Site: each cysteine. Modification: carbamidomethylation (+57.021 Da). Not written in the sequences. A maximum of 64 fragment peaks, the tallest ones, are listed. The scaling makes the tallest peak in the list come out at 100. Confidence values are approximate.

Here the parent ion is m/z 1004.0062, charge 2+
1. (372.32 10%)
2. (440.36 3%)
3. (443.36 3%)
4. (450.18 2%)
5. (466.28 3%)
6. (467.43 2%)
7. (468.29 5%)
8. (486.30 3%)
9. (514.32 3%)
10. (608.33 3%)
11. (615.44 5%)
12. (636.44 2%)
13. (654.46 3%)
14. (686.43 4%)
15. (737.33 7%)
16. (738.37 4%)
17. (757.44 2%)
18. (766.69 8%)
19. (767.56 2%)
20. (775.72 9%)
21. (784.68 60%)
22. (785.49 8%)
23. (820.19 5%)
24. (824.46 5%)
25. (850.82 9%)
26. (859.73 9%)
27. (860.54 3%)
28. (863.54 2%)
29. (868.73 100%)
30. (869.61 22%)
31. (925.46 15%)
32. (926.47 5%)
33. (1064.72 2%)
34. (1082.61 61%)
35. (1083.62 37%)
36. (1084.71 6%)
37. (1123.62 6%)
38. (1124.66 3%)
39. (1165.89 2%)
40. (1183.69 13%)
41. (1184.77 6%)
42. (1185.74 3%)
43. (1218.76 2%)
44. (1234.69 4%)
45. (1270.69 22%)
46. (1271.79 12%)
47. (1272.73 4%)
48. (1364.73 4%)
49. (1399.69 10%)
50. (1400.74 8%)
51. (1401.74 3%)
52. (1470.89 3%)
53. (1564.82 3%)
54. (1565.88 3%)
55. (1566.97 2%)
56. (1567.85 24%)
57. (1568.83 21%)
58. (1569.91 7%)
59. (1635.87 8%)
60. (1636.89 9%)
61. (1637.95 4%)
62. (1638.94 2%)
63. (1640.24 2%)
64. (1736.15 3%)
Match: AEAPAPAESTPTPTATAAPQK
Est. probability: 0.99
Calculated mass: 2005.9956 Da; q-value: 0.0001; Protein: Superoxide dismutase [Cu-Zn] (sodC, Q6MR06); Organism: Bdellovibrio bacteriovorus; Measured neutral mass: 2005.998 Da; Order not shown by the fragments: A1-A3, P11-T12, P13-T14, P19-K21
Fragment annotation: y18^2 = 868.73, y11 = 1082.61, y16^2 = 784.68, y11 isotope = 1083.62, y16 = 1567.85, y13 = 1270.69, y16 isotope = 1568.83, b10 = 925.46, y12 = 1183.69, y13 isotope = 1271.79, y3 = 372.32, y14 = 1399.69, y16-H2O^2 = 775.72, b18 isotope = 1636.89, y18-H2O^2 = 859.73, b18 = 1635.87, y14 isotope = 1400.74, b8 = 737.33, y12 isotope = 1184.77, b12 = 1123.62, y6 = 615.44, b9 = 824.46, y17^2 = 820.19, b10 isotope = 926.47, a15 = 1364.73, b8 isotope = 738.37, y7 = 686.43, y4 = 443.36, b12 isotope = 1124.66, b17 = 1564.82, y5 = 514.32, y15 = 1470.89, b17 isotope = 1565.88, b5 = 440.36, b7 = 608.33, y11-H2O = 1064.72

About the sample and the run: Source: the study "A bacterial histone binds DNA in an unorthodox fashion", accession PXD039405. Experimental condition: organism: Bdellovibrio bacteriovorus; material: cells; extract: sucrose gradient top fraction (soluble cytosolic proteins); method: LTQ Orbitrap Velos, CID, 120 min stepped gradient. Protease for the digest: trypsin. Which fragmentation method? CID. MS2 resolution: low (0.5 m/z tolerance).